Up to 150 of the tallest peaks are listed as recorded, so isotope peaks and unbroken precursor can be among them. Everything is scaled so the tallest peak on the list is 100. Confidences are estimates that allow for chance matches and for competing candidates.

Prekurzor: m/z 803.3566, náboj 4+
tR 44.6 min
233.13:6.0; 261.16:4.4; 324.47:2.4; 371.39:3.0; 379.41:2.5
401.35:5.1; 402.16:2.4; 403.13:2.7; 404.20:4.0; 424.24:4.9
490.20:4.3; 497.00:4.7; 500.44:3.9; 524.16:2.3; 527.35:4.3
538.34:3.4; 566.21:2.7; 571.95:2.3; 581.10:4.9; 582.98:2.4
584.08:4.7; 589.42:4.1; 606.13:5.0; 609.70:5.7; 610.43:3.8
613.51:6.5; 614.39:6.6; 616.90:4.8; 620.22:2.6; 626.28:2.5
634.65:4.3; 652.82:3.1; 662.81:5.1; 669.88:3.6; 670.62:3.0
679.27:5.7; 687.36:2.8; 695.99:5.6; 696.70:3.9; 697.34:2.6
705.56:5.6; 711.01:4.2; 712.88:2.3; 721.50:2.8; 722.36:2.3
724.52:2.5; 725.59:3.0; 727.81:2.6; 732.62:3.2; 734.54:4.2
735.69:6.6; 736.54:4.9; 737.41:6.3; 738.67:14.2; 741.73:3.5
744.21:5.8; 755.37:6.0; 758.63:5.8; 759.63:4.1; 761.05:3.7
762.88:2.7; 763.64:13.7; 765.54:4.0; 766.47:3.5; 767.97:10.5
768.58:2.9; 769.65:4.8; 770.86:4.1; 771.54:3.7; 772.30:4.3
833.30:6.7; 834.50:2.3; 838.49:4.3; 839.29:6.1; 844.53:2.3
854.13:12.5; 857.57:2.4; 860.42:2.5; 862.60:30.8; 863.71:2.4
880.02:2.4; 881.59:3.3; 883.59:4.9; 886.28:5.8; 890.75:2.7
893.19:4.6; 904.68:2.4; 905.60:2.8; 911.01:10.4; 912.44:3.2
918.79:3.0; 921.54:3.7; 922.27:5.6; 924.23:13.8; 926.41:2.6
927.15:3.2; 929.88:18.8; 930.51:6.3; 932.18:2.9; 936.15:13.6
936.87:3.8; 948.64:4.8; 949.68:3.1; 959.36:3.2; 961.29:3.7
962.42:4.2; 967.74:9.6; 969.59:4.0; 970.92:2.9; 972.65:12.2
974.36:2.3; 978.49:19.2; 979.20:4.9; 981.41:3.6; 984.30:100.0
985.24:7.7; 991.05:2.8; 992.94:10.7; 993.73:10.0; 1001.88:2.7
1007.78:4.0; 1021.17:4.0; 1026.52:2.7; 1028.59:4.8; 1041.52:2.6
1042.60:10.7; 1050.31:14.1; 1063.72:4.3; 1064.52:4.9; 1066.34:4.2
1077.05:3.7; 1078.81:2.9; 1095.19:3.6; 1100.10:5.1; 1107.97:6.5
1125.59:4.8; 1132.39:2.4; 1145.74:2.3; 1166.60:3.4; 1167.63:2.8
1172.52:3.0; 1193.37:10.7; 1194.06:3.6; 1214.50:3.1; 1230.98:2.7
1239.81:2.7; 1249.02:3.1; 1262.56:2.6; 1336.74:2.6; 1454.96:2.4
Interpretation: FIYGGC(+57.02)QGNNN(+0.98)NFQSENVC(+57.02)KDIC(+57.02)SQKK, doubtful; else FIYGGC(+57.02)QGNN(+0.98)NNFQSENVC(+57.02)KDIC(+57.02)SQKK, doubtful; else FIYGGC(+57.02)QGN(+0.98)NNNFQSENVC(+57.02)KDIC(+57.02)SQKK, doubtful; else FIYGGC(+57.02)QGNNNN(+0.98)FQSENVC(+57.02)KDIC(+57.02)SQKK, doubtful
Marked peaks (best match):
490.20 y4
763.64 y6 +IC(+57.02)
1166.60 y9 +C(+57.02)KD
862.60 y14^2+
936.15 y15^2+ +F
992.94 y16^2+ +N
1050.31 y17^2+ +N(+0.98)
738.67 y18^3+ +N
1193.37 y20^2+ +GN
911.01 y23^3+ +GC(+57.02)Q
929.88 y24^3+ +G
984.30 y25^3+ +Y
261.16 b2 +FI
424.24 b3 +Y
538.34 b5 +GG
1167.63 y9 isotope

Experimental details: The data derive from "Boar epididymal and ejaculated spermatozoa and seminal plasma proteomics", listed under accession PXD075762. organism=Sus scrofa domesticus. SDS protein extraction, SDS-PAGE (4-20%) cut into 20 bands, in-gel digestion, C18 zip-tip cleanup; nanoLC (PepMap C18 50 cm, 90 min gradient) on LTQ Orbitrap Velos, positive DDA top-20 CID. Sample details: strain: Pietrain; material: epididymal spermatozoa; health: mature fertile; fraction: gel band 18; extract: SDS extraction, SDS-PAGE in-gel tryptic digest. The peptides result from digestion with trypsin. The spectra come from LTQ Orbitrap Velos, and fragmentation was by CID. Fragment tolerance: 0.5 m/z.